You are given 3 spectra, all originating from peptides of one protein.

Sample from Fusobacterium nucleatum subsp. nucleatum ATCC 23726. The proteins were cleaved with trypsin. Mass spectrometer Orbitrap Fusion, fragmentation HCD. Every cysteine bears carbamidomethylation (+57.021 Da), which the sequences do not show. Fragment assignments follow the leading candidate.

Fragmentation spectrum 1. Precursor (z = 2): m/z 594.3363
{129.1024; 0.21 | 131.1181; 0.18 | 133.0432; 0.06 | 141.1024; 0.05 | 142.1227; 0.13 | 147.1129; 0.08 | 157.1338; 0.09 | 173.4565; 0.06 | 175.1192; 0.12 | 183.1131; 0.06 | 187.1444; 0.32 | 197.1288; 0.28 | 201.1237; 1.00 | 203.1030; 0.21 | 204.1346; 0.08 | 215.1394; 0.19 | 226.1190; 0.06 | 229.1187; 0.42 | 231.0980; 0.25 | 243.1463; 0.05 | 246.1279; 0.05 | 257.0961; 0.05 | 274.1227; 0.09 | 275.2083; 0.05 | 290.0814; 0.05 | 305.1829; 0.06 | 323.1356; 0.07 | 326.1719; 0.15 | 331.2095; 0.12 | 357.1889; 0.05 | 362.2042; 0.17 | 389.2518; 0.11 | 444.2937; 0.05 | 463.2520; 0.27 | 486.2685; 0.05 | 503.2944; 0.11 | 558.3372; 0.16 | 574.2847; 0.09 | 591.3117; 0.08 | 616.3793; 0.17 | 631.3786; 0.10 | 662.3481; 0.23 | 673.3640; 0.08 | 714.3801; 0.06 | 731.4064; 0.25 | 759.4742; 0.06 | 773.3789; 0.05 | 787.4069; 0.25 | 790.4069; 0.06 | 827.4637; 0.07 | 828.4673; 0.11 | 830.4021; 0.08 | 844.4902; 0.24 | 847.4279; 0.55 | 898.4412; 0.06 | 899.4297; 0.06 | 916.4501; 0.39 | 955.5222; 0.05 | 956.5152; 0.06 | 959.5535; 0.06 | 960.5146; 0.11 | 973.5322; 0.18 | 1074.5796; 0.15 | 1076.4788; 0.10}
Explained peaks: 129.1024 [y1-H2O], 147.1129 [y1], 187.1444 [a2], 197.1288 [b2-H2O], 215.1394 [b2], 275.2083 [y2], 326.1719 [b3-H2O], 357.1889 [internal NNK], 389.2518 [y3], 486.2685 [y4-NH3], 503.2944 [y4], 616.3793 [y5], 714.3801 [y6-NH3], 731.4064 [y6], 827.4637 [y7-NH3], 844.4902 [y7], 955.5222 [y8-H2O], 956.5152 [y8-NH3], 973.5322 [y8], 1074.5796 [y9]
Proposed sequence: ITELDLNNKK - 0.99
Probable co-eluting peptide: DIIGQAQTGTGK [z=2] - 204.1346 [y2], 229.1187 [b2], 305.1829 [y3], 362.2042 [y4], 463.2520 [y5], 591.3117 [y6], 662.3481 [y7], 790.4069 [y8], 847.4279 [y9], 960.5146 [y10]

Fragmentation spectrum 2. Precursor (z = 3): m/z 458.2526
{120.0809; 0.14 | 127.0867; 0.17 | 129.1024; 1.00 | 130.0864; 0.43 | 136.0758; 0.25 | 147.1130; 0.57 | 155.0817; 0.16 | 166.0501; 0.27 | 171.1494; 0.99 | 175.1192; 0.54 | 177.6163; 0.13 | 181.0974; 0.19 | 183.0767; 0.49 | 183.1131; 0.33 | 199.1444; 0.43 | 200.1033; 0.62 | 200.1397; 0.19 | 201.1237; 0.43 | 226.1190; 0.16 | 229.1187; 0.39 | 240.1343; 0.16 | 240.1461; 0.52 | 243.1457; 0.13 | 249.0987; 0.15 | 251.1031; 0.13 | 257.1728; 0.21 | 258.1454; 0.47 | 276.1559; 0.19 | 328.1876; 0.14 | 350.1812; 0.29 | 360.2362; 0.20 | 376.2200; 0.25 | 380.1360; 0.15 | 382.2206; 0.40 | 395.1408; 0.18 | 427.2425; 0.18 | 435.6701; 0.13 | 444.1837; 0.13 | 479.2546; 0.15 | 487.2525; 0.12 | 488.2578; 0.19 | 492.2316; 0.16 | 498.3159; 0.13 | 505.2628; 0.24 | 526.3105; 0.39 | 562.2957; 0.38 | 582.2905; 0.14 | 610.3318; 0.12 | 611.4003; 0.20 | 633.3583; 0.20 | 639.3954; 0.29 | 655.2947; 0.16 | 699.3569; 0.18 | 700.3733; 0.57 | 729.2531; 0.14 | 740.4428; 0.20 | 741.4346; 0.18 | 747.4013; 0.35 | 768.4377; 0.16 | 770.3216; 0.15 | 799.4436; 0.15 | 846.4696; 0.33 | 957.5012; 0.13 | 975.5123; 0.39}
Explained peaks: 129.1024 [y1-H2O], 130.0864 [y1-NH3], 147.1130 [y1], 183.0767 [b2-NH3], 200.1033 [b2], 258.1454 [y2-NH3], 328.1876 [internal VVE], 376.2200 [y3], 479.2546 [y8-H2O^2+], 487.2525 [y4-H2O], 488.2578 [y8^2+], 505.2628 [y4], 633.3583 [y5], 747.4013 [y6], 846.4696 [y7], 957.5012 [y8-H2O], 975.5123 [y8]
Proposed sequence: AQVVEVNKETQK - 0.99

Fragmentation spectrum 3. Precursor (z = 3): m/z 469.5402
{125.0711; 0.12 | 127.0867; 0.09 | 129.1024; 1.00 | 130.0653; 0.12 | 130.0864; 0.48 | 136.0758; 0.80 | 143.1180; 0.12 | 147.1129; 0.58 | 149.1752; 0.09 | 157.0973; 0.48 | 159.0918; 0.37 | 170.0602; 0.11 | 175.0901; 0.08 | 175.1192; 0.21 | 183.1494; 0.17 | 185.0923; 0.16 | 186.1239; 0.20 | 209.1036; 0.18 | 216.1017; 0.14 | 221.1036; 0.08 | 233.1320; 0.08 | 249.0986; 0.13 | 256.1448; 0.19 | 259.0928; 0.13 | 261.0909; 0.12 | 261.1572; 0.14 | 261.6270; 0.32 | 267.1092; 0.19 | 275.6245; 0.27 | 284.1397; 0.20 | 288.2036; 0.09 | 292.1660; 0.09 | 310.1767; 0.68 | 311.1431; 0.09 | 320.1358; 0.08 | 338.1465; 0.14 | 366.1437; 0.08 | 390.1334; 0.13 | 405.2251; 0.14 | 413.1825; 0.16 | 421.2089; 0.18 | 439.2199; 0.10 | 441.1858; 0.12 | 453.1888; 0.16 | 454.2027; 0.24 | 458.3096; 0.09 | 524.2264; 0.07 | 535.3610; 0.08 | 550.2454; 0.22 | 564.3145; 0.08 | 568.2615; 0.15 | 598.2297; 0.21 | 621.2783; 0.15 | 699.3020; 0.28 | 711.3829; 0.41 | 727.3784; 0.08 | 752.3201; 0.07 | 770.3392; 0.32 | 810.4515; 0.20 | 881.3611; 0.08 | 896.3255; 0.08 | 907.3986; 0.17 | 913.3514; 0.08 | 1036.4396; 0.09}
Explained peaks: 129.1024 [y1-H2O], 130.0864 [y1-NH3], 136.0758 [imm. Y], 147.1129 [y1], 157.0973 [a2], 159.0918 [imm. W], 185.0923 [b2], 209.1036 [internal HA], 249.0986 [internal EH-H2O], 256.1448 [internal PW-CO], 259.0928 [internal EE], 261.0909 [internal ME], 267.1092 [internal EH], 284.1397 [internal PW], 292.1660 [y2-H2O], 310.1767 [y2], 320.1358 [internal EHA-H2O], 338.1465 [internal EHA], 390.1334 [internal MEE], 413.1825 [internal PWE], 421.2089 [y3-H2O], 439.2199 [y3], 453.1888 [internal WEH], 454.2027 [y7^2+], 524.2264 [internal WEHA], 550.2454 [y4-H2O], 568.2615 [y4], 621.2783 [internal PWEHA], 699.3020 [y5], 752.3201 [internal PWEHAM], 770.3392 [y6], 907.3986 [y7], 1036.4396 [y8]
Proposed sequence: SPWEHAMEEYK - 0.99

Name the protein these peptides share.
4-hydroxy-3-methylbut-2-enyl diphosphate reductase (ispH, Q8RI52).

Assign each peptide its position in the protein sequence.
ITELDLNNKK (701-710), SPWEHAMEEYK (721-731), AQVVEVNKETQK (785-796).

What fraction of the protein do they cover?
A total of 33 of 827 residues (4%).